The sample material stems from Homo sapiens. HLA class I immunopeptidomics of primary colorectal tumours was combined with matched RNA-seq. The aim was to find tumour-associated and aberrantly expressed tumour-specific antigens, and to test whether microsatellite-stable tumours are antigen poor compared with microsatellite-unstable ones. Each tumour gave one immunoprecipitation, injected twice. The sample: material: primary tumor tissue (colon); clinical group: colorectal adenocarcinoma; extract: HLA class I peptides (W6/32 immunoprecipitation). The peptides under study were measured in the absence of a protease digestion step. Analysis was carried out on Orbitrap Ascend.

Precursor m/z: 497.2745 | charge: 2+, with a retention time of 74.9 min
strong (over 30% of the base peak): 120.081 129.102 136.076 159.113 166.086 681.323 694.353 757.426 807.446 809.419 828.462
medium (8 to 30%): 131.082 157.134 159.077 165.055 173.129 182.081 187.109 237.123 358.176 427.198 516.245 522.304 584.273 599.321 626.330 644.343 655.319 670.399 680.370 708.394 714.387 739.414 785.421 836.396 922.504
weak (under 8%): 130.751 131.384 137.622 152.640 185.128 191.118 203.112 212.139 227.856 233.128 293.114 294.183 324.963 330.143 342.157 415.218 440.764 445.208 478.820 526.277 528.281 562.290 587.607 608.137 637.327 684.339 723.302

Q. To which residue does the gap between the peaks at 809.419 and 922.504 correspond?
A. Measured gap 113.085 versus residue mass 113.084: a match to leucine or isoleucine (L/I).

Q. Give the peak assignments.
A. 166.086 is y1, 237.123 is y2, 584.273 is y5, 681.323 is y6, 809.419 is y7, 922.504 is y8, 185.128 is b2, 670.399 is b6, 757.426 is b7, 828.462 is b8, 739.414 is b7-H2O, 157.134 is a2, 131.082 is int. SA-CO, 159.077 is int. SA, 358.176 is int. PPY, 445.208 is int. PPYS, 516.245 is int. PPYSA, 120.081 is immonium F, 136.076 is immonium Y

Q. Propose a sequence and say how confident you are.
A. ALKPPYSAF - 99%

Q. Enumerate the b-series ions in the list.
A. b2, b6, b7 and b8.